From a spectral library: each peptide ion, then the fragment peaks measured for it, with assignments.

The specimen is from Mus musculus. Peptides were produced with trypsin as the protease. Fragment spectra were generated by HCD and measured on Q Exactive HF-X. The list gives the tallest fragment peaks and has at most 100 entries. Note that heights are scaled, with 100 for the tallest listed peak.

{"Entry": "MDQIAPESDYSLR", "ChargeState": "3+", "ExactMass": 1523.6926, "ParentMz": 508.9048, "mz": [120.081, 129.102, 143.118, 169.097, 175.119, 186.087, 201.123, 227.102, 234.145, 243.146, 244.093, 282.181, 307.157, 347.229, 364.063, 375.133, 375.235, 387.271, 416.258, 429.725, 436.084, 466.238, 485.283, 538.298, 550.335, 557.365, 580.348, 613.308, 629.376, 653.323, 663.418, 734.455, 736.921, 740.356, 776.398, 802.459, 831.508, 851.385, 869.400, 870.384, 928.474, 948.435, 956.513, 966.449, 1057.502], "intensity": [100, 45, 53, 49, 43, 32, 11, 18, 18, 14, 12, 11, 13, 16, 19, 28, 17, 13, 69, 11, 15, 22, 23, 33, 43, 10, 11, 46, 14, 14, 55, 36, 7, 32, 8, 3, 67, 8, 11, 4, 2, 3, 3, 12, 1], "ann": ["", "", "", "", "y(1)+", "", "", "", "", "", "", "", "", "", "", "b(3)+", "y(3)+", "", "", "", "", "", "", "y(4)+", "", "", "", "", "", "y(5)+", "", "", "", "y(6)+", "", "", "", "y(7)-H2O+", "y(7)+", "", "", "y(8)-H2O+", "", "y(8)+", ""]}
Probability correct: 99%

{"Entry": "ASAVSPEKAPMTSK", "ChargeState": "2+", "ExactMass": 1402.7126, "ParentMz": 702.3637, "mz": [110.072, 129.102, 147.113, 159.076, 167.081, 175.119, 212.103, 230.113, 234.145, 240.133, 258.144, 299.134, 301.187, 317.145, 329.182, 335.192, 355.199, 372.121, 416.213, 430.232, 442.230, 443.158, 494.760, 513.266, 538.276, 563.285, 587.811, 623.329, 634.324, 693.359, 694.322, 762.420, 823.432, 841.437, 842.420, 843.403, 859.433, 891.455, 929.437, 946.465, 970.496, 988.511, 1057.534, 1069.525, 1075.542, 1142.551, 1170.569, 1174.612, 1245.648, 1249.546, 1257.614, 1317.593, 1360.585], "intensity": [11, 30, 23, 17, 12, 16, 100, 59, 25, 8, 20, 24, 43, 12, 25, 20, 14, 13, 18, 7, 6, 7, 40, 10, 49, 59, 10, 16, 24, 19, 24, 15, 4, 14, 13, 4, 5, 7, 3, 5, 5, 89, 7, 6, 69, 2, 5, 9, 3, 5, 3, 2, 16], "ann": ["", "y(1)-H2O+", "y(1)+", "b(2)+", "", "", "b(3)-H2O+", "b(3)+", "y(2)+", "int. EK-H2O", "int. EK", "", "a(4)+", "", "b(4)+", "y(3)+", "int. PEK", "", "b(5)+", "", "int. SPEK", "", "y(9)++", "b(6)+", "y(10)++", "y(5)+", "y(11)++", "y(12)++", "y(6)+", "prec-H2O++", "", "y(7)+", "b(9)-H2O+", "b(9)+", "", "", "", "y(8)+", "", "", "y(9)-H2O+", "y(9)+", "y(10)-H2O+", "b(11)+", "y(10)+", "", "", "y(11)+", "y(12)+", "", "b(13)+", "", ""]}
Probability correct: 99%

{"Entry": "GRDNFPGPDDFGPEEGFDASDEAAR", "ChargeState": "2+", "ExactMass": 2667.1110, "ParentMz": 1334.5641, "mz": [183.076, 186.124, 197.104, 201.086, 202.082, 214.132, 260.197, 272.124, 286.156, 316.124, 317.193, 329.156, 343.161, 359.264, 387.198, 401.180, 415.193, 433.152, 443.199, 446.235, 527.209, 544.239, 545.343, 562.273, 590.266, 645.308, 658.249, 660.370, 661.262, 675.277, 719.331, 773.275, 790.302, 791.422, 816.336, 834.359, 844.341, 874.370, 889.365, 920.451, 956.420, 958.380, 959.357, 976.381, 1038.446, 1040.426, 1058.425, 1071.446, 1075.449, 1133.564, 1167.489, 1171.514, 1188.535, 1218.516, 1275.532, 1277.557, 1296.532, 1326.052, 1426.751, 1450.600, 1484.636, 1501.624, 1539.850, 1597.676, 1630.682, 1667.923, 1694.691, 1695.676, 1712.702, 1794.820, 1806.796, 1810.701, 1834.738, 1835.771, 1852.778, 1925.796, 1949.799, 1982.821, 2049.106, 2078.850, 2107.848, 2113.095, 2125.877, 2222.882, 2339.958, 2352.052, 2352.906, 2454.991, 2494.014, 2512.058, 2513.005], "intensity": [3, 2, 3, 3, 6, 6, 11, 11, 5, 12, 17, 35, 14, 8, 6, 7, 25, 6, 9, 64, 9, 21, 81, 7, 16, 3, 6, 30, 7, 10, 87, 10, 33, 30, 4, 4, 5, 4, 4, 21, 64, 17, 32, 49, 22, 18, 28, 100, 47, 7, 11, 9, 18, 6, 5, 3, 3, 49, 3, 9, 1, 8, 2, 71, 14, 2, 2, 3, 35, 8, 2, 2, 2, 2, 2, 2, 35, 2, 4, 9, 1, 5, 2, 19, 11, 5, 5, 2, 4, 2, 1], "ann": ["int. EA-H2O", "", "b(2)-NH3+", "int. EA", "", "b(2)+", "", "int. EAA", "", "", "y(3)+", "b(3)+", "", "", "", "", "", "", "b(4)+", "y(4)+", "", "y(5)-NH3+", "", "a(5)+", "b(5)+", "", "", "", "", "", "y(7)+", "", "", "", "", "y(8)+", "", "", "", "", "b(9)+", "", "", "", "y(10)+", "", "", "b(10)+", "", "", "y(11)+", "", "", "b(11)+", "b(12)+", "", "y(12)+", "prec-NH3++", "", "y(14)+", "", "b(14)+", "", "y(15)+", "b(15)+", "", "y(16)-H2O+", "y(16)-NH3+", "y(16)+", "", "", "y(17)-NH3+", "", "", "", "", "b(18)+", "", "", "y(20)+", "b(20)+", "", "", "b(21)+", "y(22)+", "", "", "y(23)+", "b(24)+", "", ""]}
Probability correct: 99%

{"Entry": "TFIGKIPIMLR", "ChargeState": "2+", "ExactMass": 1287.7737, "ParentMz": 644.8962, "mz": [120.081, 129.103, 136.076, 147.113, 175.119, 186.124, 221.129, 226.155, 244.166, 249.124, 299.208, 362.208, 373.225, 381.141, 388.231, 397.221, 399.151, 412.292, 419.235, 423.225, 431.211, 464.297, 485.283, 502.273, 520.836, 537.800, 538.300, 547.324, 586.336, 629.381, 648.373, 742.466, 761.464, 776.407, 794.420, 830.433, 831.433, 834.412, 845.448, 870.564, 927.582, 976.528, 977.535, 1005.522, 1031.537, 1040.666, 1074.609, 1075.588, 1140.537, 1141.537, 1144.599, 1157.545], "intensity": [47, 78, 29, 30, 31, 25, 100, 23, 57, 88, 20, 7, 3, 5, 3, 3, 7, 14, 6, 8, 4, 5, 14, 5, 11, 6, 10, 5, 5, 92, 23, 31, 6, 6, 4, 9, 12, 4, 5, 10, 63, 3, 5, 6, 5, 26, 6, 8, 1, 2, 2, 2], "ann": ["immonium F", "", "", "", "y(1)+", "int. GK", "a(2)+", "", "", "b(2)+", "int. IGK", "b(3)+", "", "", "", "", "", "int. IGKI", "", "", "", "y(8)++", "", "", "y(9)++", "", "", "b(5)+", "", "y(5)+", "", "y(6)+", "", "", "", "", "", "", "", "y(7)+", "y(8)+", "", "", "", "", "y(9)+", "", "", "", "", "", ""]}
Probability correct: 99%